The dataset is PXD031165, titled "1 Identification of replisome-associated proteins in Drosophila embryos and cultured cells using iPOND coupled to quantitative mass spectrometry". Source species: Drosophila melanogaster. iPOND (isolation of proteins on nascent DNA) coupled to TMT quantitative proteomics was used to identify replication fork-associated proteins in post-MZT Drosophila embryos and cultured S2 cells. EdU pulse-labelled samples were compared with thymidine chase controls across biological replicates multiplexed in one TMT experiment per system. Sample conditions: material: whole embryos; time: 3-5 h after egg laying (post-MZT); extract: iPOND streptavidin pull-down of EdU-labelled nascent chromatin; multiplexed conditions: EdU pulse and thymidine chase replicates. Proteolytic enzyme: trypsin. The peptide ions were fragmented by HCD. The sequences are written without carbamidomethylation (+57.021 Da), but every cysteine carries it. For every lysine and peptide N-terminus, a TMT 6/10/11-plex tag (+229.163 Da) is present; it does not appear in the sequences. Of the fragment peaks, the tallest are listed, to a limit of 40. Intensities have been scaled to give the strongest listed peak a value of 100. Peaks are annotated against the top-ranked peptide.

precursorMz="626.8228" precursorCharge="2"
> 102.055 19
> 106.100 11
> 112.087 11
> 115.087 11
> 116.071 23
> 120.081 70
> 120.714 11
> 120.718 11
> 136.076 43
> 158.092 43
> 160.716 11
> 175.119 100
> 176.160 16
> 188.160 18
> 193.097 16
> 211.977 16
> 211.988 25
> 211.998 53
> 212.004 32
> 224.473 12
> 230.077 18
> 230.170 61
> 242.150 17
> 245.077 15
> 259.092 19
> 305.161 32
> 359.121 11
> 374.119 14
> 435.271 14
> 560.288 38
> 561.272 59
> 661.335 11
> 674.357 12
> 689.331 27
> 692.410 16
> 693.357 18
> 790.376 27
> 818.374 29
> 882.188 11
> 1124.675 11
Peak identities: imm(E) = 102.055, imm(R-NH3) = 112.087, imm(F) = 120.081, y(1)-NH3 = 158.092, y(1) = 175.119, whole tag = 230.170, y(2)-NH3 = 305.161, internal-NDE = 359.121, internal-DEE = 374.119, y(3) = 435.271, b(3) = 560.288, a(4) = 661.335, b(4) = 689.331, y(5) = 693.357, y(6)-H2O = 790.376, b(5) = 818.374
Ranked matches: {"TNDEEIFR": "90%"}
Mods: only the fixed ones; Elemental formula: C51[13C]4H86N13[15N]O19; Calculated mass: 1251.6298 Da; Mass error: +1.0 ppm; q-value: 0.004; Protein's organism: Drosophila melanogaster